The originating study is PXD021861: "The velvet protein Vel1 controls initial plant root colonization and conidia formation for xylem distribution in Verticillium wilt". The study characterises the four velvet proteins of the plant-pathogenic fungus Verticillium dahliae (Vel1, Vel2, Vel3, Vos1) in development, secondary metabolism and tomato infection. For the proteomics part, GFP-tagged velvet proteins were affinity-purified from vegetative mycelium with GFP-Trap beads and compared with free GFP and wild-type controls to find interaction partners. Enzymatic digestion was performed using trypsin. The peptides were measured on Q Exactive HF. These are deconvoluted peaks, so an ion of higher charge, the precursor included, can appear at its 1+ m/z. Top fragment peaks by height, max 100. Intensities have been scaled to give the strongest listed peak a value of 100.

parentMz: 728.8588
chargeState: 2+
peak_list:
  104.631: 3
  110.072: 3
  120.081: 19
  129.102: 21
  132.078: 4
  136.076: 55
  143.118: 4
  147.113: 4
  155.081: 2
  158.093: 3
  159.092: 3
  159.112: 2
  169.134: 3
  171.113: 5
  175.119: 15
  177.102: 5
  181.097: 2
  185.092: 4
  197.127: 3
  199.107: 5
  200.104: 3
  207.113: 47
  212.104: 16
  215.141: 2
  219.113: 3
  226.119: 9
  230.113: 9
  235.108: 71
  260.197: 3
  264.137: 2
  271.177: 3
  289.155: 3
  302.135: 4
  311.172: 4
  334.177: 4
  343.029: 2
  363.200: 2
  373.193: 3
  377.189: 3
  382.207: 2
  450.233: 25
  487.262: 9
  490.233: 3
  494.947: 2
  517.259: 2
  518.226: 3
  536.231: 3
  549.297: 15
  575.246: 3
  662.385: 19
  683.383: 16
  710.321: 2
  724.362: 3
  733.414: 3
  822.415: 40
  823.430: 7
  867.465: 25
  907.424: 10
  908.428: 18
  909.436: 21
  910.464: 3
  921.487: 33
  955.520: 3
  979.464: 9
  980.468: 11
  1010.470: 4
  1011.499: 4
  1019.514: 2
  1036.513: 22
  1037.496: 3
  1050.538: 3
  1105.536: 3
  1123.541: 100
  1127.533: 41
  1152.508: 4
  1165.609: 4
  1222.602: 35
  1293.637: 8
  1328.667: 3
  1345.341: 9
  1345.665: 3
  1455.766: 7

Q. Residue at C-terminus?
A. The residue is arginine (R).

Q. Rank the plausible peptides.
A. YAVSDVC[Carbamidomethyl]LVSSTR 99%

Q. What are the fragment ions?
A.
136.076: immonium Y
143.118: int(AV-28)
158.093: y(1)-17
171.113: int(AV)
175.119: y(1)
207.113: a(2)
235.108: b(2)
302.135: int(VSD)
334.177: b(3)
363.200: y(3)
373.193: int(VC[Carbamidomethyl]L)
450.233: y(4)
518.226: b(5)-18
536.231: b(5)
549.297: y(5)
662.385: y(6)
822.415: y(7)
908.428: b(8)
909.436: b(8)+i
921.487: y(8)
1036.513: y(9)
1105.536: y(10)-18
1123.541: y(10)
1222.602: y(11)
1293.637: y(12)

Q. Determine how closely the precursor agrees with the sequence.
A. Error +0.2 ppm vs. calculated m/z 728.8587.

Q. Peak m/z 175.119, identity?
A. At m/z 175.119: y(1), corresponding to the last residue (R), charge 1+.

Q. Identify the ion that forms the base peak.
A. The identity of the m/z 1123.541 peak is y(10): the last 10 residues (SDVCLVSSTR), charge 1+.

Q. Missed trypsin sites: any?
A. Missed cleavages: none.